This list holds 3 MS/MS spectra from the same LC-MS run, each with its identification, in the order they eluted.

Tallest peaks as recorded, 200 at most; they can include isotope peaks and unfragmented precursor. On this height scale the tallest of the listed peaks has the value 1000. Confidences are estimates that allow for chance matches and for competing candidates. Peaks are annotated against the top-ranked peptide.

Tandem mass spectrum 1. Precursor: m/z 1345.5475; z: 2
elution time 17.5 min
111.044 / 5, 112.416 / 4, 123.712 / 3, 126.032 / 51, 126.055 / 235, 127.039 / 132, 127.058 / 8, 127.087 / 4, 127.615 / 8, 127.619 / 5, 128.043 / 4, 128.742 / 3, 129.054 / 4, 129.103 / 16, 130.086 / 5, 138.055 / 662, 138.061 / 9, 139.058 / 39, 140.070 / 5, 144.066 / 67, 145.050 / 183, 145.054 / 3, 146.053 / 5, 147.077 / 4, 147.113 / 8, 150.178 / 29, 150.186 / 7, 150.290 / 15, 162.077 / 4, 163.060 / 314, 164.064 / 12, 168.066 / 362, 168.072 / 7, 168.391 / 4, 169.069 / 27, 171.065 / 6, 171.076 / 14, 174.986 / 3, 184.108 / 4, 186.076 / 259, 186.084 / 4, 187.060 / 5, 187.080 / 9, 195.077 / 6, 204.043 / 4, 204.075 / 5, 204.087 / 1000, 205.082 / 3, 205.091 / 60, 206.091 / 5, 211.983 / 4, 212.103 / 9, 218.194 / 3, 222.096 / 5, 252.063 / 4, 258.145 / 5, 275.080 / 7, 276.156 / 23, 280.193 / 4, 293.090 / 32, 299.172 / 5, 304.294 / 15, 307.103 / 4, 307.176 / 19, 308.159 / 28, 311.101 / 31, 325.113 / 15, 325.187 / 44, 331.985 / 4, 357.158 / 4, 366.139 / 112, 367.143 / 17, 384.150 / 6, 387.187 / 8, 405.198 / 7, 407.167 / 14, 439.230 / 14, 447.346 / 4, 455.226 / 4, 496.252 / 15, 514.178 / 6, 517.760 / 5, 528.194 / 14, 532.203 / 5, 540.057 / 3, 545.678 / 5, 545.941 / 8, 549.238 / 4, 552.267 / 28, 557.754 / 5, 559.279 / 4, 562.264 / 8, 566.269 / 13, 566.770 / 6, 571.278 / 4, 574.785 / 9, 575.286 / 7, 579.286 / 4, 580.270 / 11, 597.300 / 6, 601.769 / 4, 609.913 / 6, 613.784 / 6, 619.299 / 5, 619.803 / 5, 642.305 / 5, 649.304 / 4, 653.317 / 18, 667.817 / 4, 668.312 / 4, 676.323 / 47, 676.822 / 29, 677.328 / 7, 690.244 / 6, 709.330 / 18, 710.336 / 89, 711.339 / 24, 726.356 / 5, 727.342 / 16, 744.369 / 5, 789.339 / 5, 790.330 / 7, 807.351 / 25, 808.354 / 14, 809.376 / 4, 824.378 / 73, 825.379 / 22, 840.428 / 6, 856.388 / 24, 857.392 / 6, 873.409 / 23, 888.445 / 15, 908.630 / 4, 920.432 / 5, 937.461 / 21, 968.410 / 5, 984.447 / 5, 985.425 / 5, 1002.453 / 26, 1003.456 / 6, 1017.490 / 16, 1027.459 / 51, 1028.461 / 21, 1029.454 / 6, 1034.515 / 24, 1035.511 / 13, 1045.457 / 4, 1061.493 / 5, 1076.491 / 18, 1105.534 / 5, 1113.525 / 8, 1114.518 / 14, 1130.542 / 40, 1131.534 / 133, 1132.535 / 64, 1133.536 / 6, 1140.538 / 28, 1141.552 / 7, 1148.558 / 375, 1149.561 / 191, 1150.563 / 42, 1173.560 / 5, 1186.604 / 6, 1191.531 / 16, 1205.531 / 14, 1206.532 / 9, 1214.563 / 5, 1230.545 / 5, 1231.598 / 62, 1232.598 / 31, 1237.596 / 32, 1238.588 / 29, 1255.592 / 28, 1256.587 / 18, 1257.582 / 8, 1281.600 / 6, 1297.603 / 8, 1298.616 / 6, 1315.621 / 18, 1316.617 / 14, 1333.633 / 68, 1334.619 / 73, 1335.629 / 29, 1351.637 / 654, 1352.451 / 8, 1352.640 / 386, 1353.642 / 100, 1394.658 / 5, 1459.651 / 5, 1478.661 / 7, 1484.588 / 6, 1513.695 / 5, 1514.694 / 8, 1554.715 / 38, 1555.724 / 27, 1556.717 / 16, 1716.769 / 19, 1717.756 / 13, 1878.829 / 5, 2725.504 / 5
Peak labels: 276.156 y2 +EK, 552.267 y4 +FE, 653.317 y5 +T, 710.336 y6 +G, 824.378 y7 +N, 937.461 y8 +I, 1034.515 y9 +P, 325.187 b3 +NPI, 439.230 b4 +N, 496.252 b5 +G, 873.409 b8 +TFE, 1002.453 b9 +E, 129.103 y1-H2O, 258.145 y2-H2O, 387.187 y3-H2O, 807.351 y7-NH3, 1017.490 y9-NH3, 307.176 b3-H2O, 308.159 b3-NH3, 580.270 b6-NH3, 727.342 b7-NH3, 856.388 b8-NH3, 138.055 ox HexNAc fragment, 144.066 ox HexNAc fragment, 168.066 ox HexNAc-2H2O, 186.076 ox HexNAc-H2O, 204.087 ox HexNAc, 366.139 ox HexHexNAc, 528.194 ox Hex2HexNAc, 676.323 Y1++, 1148.558 Y0, 1351.637 Y1, 1554.715 Y2, 1716.769 Y3, 139.058 ox HexNAc fragment iso1, 169.069 ox HexNAc-2H2O iso1, 187.080 ox HexNAc-H2O iso1, 205.091 ox HexNAc iso1, 206.091 ox HexNAc iso2, 367.143 ox HexHexNAc iso1, 676.822 Y1++ iso1, 677.328 Y1++ iso2, 711.339 y6 iso1, 808.354 y7-NH3 iso1, 825.379 y7 iso1, 857.392 b8-NH3 iso1, 1003.456 b9 iso1, 1035.511 y9 iso1, 1149.561 Y0 iso1, 1150.563 Y0 iso2, 1352.640 Y1 iso1, 1353.642 Y1 iso2, 1555.724 Y2 iso1, 1556.717 Y2 iso2
Rank 1: NPIN[Glycan:HexNAc2Hex7]GTFEEK as its M+1 isotope (high)
Theoretical neutral mass: 2688.0795 Da; Matched intensity: 67%

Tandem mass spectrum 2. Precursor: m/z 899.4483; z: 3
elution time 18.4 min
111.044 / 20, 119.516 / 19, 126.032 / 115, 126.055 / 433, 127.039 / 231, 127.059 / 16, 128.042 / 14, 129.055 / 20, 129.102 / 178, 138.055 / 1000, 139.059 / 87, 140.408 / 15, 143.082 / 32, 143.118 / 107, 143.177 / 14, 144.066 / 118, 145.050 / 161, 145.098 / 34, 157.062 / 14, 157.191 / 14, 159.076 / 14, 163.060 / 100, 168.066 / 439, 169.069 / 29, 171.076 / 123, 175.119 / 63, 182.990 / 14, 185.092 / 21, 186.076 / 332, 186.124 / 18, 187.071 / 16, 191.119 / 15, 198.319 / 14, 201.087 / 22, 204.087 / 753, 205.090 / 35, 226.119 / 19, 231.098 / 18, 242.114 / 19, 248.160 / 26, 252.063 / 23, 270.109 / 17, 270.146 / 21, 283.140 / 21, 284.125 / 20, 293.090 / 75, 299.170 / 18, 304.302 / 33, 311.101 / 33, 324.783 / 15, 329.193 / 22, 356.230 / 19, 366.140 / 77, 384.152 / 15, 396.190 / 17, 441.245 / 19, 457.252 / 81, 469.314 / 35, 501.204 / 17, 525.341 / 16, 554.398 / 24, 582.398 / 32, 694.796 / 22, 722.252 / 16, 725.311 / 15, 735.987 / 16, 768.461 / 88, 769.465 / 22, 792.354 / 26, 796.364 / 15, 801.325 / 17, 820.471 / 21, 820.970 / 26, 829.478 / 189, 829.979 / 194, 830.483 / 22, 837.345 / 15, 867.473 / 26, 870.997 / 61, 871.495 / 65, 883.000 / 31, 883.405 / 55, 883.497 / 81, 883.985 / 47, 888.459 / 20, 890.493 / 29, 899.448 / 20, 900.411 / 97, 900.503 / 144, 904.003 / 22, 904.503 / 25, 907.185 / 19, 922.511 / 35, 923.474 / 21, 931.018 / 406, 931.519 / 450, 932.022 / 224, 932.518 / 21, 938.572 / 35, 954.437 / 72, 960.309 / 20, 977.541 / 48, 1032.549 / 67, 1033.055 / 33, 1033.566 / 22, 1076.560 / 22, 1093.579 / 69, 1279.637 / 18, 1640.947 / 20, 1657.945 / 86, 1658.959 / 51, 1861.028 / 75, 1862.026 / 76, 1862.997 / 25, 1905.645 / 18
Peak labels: 248.160 y2 +TK, 890.493 y8, 1076.560 y10 +AD, 356.230 b3 +KVQ, 469.314 b4 +L, 582.398 b5 +L, 768.461 b7 +AD, 938.572 b9 +GI, 129.102 y1-H2O, 138.055 ox HexNAc fragment, 144.066 ox HexNAc fragment, 168.066 ox HexNAc-2H2O, 186.076 ox HexNAc-H2O, 204.087 ox HexNAc, 366.140 ox HexHexNAc, 829.478 Y0++, 931.018 Y1++, 1032.549 Y2++, 1657.945 Y0, 1861.028 Y1, 899.448 parent+++, 159.076 int. AD-CO, 187.071 int. AD, 231.098 int. ET, 139.059 ox HexNAc fragment iso1, 169.069 ox HexNAc-2H2O iso1, 205.090 ox HexNAc iso1, 769.465 b7 iso1, 829.979 Y0++ iso1, 830.483 Y0++ iso2, 931.519 Y1++ iso1, 932.022 Y1++ iso2, 932.518 Y1++ iso3, 1033.055 Y2++ iso1, 1658.959 Y0 iso1, 1862.026 Y1 iso1
Rank 1: KVQLLADGITKNETK with an N-glycan of about 1038 Da, composition not settled (high)

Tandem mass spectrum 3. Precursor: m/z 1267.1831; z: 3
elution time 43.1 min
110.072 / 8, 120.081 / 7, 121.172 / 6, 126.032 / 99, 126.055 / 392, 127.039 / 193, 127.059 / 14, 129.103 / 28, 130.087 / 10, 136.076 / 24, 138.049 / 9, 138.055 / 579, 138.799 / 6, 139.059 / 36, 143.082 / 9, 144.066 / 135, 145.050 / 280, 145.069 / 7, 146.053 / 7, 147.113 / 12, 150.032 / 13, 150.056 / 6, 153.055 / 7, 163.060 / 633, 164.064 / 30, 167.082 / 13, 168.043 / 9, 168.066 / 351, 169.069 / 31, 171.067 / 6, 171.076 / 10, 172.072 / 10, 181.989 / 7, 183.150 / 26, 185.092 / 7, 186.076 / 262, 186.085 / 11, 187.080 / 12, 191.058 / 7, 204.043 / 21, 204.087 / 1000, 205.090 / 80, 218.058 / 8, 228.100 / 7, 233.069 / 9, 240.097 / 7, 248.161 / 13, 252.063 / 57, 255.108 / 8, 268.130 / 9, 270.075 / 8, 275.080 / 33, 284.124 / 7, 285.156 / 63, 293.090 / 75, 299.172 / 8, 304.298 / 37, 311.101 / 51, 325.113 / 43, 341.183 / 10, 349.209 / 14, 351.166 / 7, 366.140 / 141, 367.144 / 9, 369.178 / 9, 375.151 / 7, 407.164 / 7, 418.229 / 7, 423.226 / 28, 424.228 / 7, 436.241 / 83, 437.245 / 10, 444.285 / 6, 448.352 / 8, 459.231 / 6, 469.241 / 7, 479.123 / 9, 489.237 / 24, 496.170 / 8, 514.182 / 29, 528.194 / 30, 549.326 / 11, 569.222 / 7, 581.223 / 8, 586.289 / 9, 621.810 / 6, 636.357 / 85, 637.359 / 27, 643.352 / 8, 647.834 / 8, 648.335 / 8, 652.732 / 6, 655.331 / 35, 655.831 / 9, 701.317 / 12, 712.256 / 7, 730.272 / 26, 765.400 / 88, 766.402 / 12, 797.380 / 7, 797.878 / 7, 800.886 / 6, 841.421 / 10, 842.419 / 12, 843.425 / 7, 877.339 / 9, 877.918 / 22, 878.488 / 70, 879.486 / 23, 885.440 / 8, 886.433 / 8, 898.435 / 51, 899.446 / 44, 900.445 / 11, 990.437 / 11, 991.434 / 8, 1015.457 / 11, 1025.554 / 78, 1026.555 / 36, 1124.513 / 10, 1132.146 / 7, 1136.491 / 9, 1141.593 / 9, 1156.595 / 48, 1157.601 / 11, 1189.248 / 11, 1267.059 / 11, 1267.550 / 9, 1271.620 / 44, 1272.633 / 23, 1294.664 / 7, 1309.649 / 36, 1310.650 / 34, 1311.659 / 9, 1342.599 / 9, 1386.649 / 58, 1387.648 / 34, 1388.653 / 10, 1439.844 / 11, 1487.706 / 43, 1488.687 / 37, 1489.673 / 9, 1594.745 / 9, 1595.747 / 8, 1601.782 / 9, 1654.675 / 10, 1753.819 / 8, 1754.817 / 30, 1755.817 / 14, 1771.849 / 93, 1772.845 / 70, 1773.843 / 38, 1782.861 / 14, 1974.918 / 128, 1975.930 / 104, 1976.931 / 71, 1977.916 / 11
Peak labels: 147.113 y1 +K, 248.161 y2 +T, 349.209 y3 +T, 436.241 y4 +S, 549.326 y5 +I, 636.357 y6 +S, 765.400 y7 +E, 878.488 y8 +L, 1025.554 y9 +F, 1156.595 y10 +M, 1271.620 y11 +D, 1386.649 y12 +D, 1487.706 y13 +T, 172.072 b2 +GN, 285.156 b3 +L, 129.103 y1-H2O, 130.087 y1-NH3, 418.229 y4-H2O, 730.272 b7-NH3, 138.055 ox HexNAc fragment, 144.066 ox HexNAc fragment, 168.066 ox HexNAc-2H2O, 186.076 ox HexNAc-H2O, 204.087 ox HexNAc, 366.140 ox HexHexNAc, 528.194 ox Hex2HexNAc, 1771.849 Y0, 1974.918 Y1, 139.059 ox HexNAc fragment iso1, 145.069 ox HexNAc fragment iso1, 169.069 ox HexNAc-2H2O iso1, 187.080 ox HexNAc-H2O iso1, 205.090 ox HexNAc iso1, 367.144 ox HexHexNAc iso1, 437.245 y4 iso1, 637.359 y6 iso1, 766.402 y7 iso1, 879.486 y8 iso1, 1026.555 y9 iso1, 1157.601 y10 iso1, 1272.633 y11 iso1, 1387.648 y12 iso1, 1388.653 y12 iso2, 1772.845 Y0 iso1, 1773.843 Y0 iso2, 1975.930 Y1 iso1, 1976.931 Y1 iso2
Rank 1: GN[Glycan:HexNAc2Hex10]LTDDMFLESISTTK as its M+1 isotope (high)
Theoretical neutral mass: 3797.5216 Da; Matched intensity: 57%

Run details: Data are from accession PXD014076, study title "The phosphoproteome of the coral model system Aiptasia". The sample was sourced from Exaiptasia diaphana. Phosphoproteomics of the sea anemone Aiptasia comparing aposymbiotic (symbiont-free) and symbiotic anemones. Sample details: material: whole anemones; extract: TiO2 phosphopeptide enrichment after high pH fractionation. The protease used was trypsin. The spectra were recorded with HCD fragmentation.